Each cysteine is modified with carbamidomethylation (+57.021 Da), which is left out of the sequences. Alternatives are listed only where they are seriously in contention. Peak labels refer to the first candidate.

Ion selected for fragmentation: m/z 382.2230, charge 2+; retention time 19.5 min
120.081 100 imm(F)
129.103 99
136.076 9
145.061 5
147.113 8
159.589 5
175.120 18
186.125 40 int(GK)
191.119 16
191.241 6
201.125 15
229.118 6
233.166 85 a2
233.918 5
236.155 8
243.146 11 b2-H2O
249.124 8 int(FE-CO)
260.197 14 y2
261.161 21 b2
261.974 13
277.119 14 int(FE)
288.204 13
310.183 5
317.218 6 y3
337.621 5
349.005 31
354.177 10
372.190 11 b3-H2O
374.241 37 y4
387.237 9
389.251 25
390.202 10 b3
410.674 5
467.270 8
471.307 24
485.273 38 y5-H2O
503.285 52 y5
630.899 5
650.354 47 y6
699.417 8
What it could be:
1. IFEGGKL (prob. 99%)
PTMs: none
Monoisotopic mass: 762.4276 Da
Mass error: +5.0 ppm
Share of listed intensity explained: 58%
Bonds covered: 5 of 6
Protein match: Acrosomal protein SP-10 (Acrv1, P50289)
Residues: 218-224
Cleavage: one end was not made by the enzyme
Order not fixed by the main ion series: K6-L7

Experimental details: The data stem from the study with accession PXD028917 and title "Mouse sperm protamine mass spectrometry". Origin (species): Mus musculus. The study looks for post-translational modifications on mouse protamine 1 to begin to understand the role of conserved non-arginine residues in sperm DNA compaction. Acid-extracted sperm protein was gel-separated, and the protamine band was digested with three different proteases, each analysed separately by LC-MS/MS. Recorded for this sample: material: sperm; extract: acid-extracted protein, gel band of protamine 1 and 2. Protease for the digest: trypsin. The mass spectrometer was Q Exactive.